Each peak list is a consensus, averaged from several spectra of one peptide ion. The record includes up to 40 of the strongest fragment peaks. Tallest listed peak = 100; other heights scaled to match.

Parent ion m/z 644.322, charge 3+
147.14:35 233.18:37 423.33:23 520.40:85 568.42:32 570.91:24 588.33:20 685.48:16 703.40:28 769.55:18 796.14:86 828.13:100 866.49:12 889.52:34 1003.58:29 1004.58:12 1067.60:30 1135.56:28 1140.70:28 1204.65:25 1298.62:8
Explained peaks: 147.14 = y(1) | 423.33 = y(3) | 520.40 = y(4) | 769.55 = y(12)-H2O^2 | 828.13 = y(13)^2 | 1067.60 = y(8) | 1204.65 = y(9)
Match: LYVVDHHDWVM(+15.99)PYLK
Posterior probability: 85%
Elemental formula: C92H131N21O23S; Calculated monoisotopic mass: 1929.9447 Da; Intensity explained: 44%; Bonds covered: 6 of 14

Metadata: Biological source: Zea mays. Spectra were acquired by HCD fragmentation. Fragment tolerance: 0.5 m/z.